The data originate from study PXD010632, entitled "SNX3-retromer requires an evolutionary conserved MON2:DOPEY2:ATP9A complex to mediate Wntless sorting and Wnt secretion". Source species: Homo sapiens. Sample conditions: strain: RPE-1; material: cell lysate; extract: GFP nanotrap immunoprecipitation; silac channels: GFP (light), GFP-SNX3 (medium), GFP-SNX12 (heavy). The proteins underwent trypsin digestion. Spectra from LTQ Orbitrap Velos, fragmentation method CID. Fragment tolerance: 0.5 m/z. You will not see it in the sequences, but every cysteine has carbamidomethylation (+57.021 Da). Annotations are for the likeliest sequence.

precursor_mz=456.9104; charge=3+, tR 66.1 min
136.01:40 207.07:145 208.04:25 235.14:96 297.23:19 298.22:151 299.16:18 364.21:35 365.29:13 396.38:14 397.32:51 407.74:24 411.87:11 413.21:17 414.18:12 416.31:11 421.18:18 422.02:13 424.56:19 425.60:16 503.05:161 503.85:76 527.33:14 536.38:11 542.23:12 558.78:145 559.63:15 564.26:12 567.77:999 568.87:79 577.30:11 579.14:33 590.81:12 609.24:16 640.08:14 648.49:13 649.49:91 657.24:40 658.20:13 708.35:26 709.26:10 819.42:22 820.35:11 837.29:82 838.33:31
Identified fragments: 298.22 y2; 657.24 y5; 397.32 y6^2; 503.05 y8^2; 567.77 y9^2; 649.49 y10^2; 235.14 b2; 364.21 b3; 558.78 y9-H2O^2; 207.07 a2 or y3^2; 136.01 Imm-Y; 658.20 y5+i
Leading candidate: AYEVLK[Label:13C(6)15N(2)]DEDLR[Label:13C(6)15N(4)] [99%]
Modified residues: a heavy SILAC label on K6 and a heavy SILAC label on R11
Precursor mass error: +3.1 ppm
Matched intensity: 73%
Backbone bonds with an ion: 6 of 10
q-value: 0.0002
Measured neutral mass: 1367.709 Da